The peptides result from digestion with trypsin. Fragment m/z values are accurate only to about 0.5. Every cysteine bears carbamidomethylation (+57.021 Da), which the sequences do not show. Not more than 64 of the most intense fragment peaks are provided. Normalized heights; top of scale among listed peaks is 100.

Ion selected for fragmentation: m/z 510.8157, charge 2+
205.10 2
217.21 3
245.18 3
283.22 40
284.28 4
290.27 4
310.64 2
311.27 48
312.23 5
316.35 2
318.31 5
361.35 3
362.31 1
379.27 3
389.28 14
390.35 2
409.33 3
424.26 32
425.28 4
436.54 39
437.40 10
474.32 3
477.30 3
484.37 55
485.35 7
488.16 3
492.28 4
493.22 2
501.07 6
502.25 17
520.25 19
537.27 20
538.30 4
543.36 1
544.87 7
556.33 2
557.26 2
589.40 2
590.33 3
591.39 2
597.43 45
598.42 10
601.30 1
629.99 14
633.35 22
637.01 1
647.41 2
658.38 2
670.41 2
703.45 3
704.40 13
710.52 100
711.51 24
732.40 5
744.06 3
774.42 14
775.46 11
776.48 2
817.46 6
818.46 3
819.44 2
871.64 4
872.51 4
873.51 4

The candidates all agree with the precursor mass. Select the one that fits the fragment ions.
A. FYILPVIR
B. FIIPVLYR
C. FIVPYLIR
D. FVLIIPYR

Option A: FYILPVIR. Match counts for b and y ions: 8 for A, 3 for B, 2 for C and 3 for D.

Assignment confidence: very likely, 95%
Ion assignments: a2 283.22; b2 311.27; b3 424.26; b3 M+1 425.28; y4 484.37; y4 M+1 485.35; b4 537.27; b4 M+1 538.30; y5 597.43; y5 M+1 598.42; y6 710.52; y6 M+1 711.51